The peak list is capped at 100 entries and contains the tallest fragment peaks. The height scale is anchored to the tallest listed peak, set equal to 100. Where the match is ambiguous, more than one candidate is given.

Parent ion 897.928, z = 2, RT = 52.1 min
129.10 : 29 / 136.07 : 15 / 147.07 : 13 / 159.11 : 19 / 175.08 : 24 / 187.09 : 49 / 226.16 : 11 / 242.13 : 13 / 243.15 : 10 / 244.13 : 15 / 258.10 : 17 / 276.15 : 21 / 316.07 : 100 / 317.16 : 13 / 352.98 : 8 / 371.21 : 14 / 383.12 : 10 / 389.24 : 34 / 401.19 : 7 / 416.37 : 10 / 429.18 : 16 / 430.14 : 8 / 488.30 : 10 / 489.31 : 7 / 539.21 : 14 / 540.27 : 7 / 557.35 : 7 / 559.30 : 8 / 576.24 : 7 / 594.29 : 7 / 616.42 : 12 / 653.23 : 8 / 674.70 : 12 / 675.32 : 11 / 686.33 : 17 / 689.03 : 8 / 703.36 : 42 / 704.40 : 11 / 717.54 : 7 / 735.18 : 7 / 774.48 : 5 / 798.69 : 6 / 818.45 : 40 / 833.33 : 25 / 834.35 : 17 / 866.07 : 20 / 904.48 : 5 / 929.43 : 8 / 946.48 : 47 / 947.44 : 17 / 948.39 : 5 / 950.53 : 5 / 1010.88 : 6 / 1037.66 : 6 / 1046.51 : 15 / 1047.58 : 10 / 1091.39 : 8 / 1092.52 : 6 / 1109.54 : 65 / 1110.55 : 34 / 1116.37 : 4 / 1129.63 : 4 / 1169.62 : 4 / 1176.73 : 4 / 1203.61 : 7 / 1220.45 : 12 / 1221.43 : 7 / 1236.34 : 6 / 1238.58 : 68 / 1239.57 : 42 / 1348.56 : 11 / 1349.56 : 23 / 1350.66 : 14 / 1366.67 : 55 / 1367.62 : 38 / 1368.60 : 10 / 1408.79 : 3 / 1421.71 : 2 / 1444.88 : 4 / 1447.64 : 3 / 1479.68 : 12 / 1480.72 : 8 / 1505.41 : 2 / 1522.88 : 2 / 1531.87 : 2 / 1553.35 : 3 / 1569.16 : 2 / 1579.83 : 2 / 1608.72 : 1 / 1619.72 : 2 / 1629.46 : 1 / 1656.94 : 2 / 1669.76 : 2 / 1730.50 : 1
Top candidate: DAEIQEYQDSGAVLTR
How sure: confident, 99%
Could also be: -
Molecular formula: C75H119N21O30
Theoretical neutral mass: 1793.8432 Da
Matched intensity: 68%
Bonds covered: 14 of 15
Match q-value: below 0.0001
Stretches of unproven order: D1-A2
Assignments: 316.07 b3+; 1238.58 y11+; 1109.54 y10+; 1366.67 y12+; 187.09 b2+; 946.48 y9+; 703.36 y7+; 1239.57 y11+ iso1; 818.45 y8+; 1367.62 y12+ iso1; 1110.55 y10+ iso1; 389.24 y3+; 175.08 y1+; 1349.56 y12-NH3+; 276.15 y2+; 159.11 a2+; 686.33 b6+; 947.44 y9+ iso1; 258.10 y2-H2O+; 429.18 b4+; 136.07 imm(Y); 1350.66 y12-NH3+ iso1; 371.21 y3-H2O+; 539.21 b5-H2O+; 616.42 y6+; 1479.68 y13+; 1348.56 y12-H2O+; 704.40 y7+ iso1; 488.30 y4+; 1480.72 y13+ iso1; 1091.39 y10-H2O+; 559.30 y5+; 929.43 y9-NH3+; 557.35 b5+; 401.19 a4+; 1236.34 b11+; 1608.72 y14+

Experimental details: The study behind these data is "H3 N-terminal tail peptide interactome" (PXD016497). Sample organism: Xenopus laevis. Conditions of this sample: material: egg extract; extract: biotinylated H3.3 N-terminal tail peptide pull-down, streptavidin beads. Digestion of the proteins employed trypsin. The fragmentation method was HCD, and the measurements were made on Orbitrap Fusion. Fragment tolerance: 0.5 m/z.